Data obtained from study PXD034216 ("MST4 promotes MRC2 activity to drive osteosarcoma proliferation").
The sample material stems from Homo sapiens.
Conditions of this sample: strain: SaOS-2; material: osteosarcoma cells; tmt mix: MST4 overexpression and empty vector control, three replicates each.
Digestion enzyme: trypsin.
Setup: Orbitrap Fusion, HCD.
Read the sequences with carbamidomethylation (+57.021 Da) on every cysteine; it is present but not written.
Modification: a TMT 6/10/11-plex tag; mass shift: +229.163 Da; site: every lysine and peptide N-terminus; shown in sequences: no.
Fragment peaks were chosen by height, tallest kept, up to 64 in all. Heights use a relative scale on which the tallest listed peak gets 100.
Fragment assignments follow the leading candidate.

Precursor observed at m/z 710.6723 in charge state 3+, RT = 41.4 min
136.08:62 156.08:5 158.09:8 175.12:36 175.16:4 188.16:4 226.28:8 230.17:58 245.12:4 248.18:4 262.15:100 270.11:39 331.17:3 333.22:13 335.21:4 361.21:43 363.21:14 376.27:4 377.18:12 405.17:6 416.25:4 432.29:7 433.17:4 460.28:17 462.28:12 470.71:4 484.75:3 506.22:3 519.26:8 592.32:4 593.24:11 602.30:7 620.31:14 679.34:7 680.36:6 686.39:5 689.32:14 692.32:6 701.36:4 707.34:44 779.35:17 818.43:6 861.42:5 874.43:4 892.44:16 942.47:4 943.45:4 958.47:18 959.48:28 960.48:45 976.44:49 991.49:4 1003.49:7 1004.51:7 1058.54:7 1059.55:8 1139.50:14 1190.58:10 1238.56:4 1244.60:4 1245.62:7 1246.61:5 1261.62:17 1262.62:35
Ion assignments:
- y(1) +R, 175.12
- y(2) +S, 262.15
- y(3) +N[+0.9840], 377.18
- y(4) +E, 506.22
- y(6) +VS, 692.32
- y(7) +S, 779.35
- y(8) +L, 892.44
- y(9) +V, 991.49
- b(3) +DSS, 519.26
- b(4) +T, 620.31
- b(5) +S, 707.34
- b(7) +PG, 861.42
- b(8) +D, 976.44
- b(9) +Y, 1139.50
- b(10) +V, 1238.56
- y(1)-NH3, 158.09
- y(2)-NH3, 245.12
- y(8)-H2O, 874.43
- b(4)-H2O, 602.30
- b(5)-H2O, 689.32
- a(4), 592.32
- a(5), 679.34
- int PGD, 270.11
- int PGDY, 433.17
- imm Y, 136.08
- whole tag, 230.17
Proposed peptide: DSSTSPGDYVLSVSEN[+0.9840]SR (99%)
PTMs: deamidation on N16 | Calculated mass: 2128.9963 Da | Cleavages seen: 13 of 17 | Protein match: Adapter molecule crk (CRK, P46108) | Location: 39-56 | Order taken from the database: D1-S3, P6-G7, V13-S14